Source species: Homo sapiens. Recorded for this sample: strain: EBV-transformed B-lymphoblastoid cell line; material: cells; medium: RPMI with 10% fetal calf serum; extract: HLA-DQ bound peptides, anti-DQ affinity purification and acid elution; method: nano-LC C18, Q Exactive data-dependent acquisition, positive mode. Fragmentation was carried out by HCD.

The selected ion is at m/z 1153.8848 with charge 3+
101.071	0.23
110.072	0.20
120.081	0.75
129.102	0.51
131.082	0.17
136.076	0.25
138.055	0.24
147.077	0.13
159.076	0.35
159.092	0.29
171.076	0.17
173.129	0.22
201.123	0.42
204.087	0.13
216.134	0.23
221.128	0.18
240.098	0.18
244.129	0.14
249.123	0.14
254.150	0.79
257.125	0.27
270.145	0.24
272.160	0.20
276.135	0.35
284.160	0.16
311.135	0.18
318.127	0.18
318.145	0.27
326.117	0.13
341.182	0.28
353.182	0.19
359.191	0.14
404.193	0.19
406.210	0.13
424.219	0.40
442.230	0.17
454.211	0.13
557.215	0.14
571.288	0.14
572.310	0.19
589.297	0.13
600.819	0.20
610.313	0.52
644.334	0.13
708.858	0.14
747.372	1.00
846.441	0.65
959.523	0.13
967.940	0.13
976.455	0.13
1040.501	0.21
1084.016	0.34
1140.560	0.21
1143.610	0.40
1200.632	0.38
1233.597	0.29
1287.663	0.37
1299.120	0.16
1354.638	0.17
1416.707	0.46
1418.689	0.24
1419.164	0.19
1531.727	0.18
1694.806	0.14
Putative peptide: ASLSTFQQMWISKQEYDESGPSIVHRKC[Carbamidomethyl]F (prob. 99%)
Modified residues: carbamidomethylation on C28 | Calculated monoisotopic mass: 3458.6387 Da | Precursor mass error: -1.8 ppm | Bonds covered: 21 of 28 | Residues the ladder does not order: A1-S2, T5-Q8, Q14-E15, P21-S22, C28-F29
Assignments: [(101.07, "immonium Q"), (110.07, "immonium H"), (120.08, "immonium F"), (131.08, "a2"), (136.08, "immonium Y"), (159.08, "b2"), (159.09, "immonium W"), (173.13, "internal SL-CO"), (201.12, "internal SL"), (216.13, "internal SK"), (221.13, "internal TF-CO"), (249.12, "internal TF"), (254.15, "b3-H2O"), (257.13, "internal QQ"), (272.16, "b3"), (276.14, "internal FQ"), (318.13, "internal MW"), (326.12, "y2"), (341.18, "b4-H2O"), (359.19, "b4"), (404.19, "internal FQQ"), (442.23, "b5-H2O"), (454.21, "y3"), (572.31, "y9++"), (589.30, "b6-H2O"), (600.82, "y10++"), (610.31, "y4"), (644.33, "y11++"), (708.86, "y12++"), (747.37, "y5"), (846.44, "y6"), (959.52, "y7"), (967.94, "y16-NH3++"), (976.46, "y16++"), (1040.50, "y17++"), (1084.02, "y18++"), (1140.56, "y19++"), (1143.61, "y9"), (1200.63, "y10"), (1233.60, "y20++"), (1287.66, "y11"), (1299.12, "y21++"), (1354.64, "y22-NH3++"), (1416.71, "y12"), (1531.73, "y13"), (1694.81, "y14")]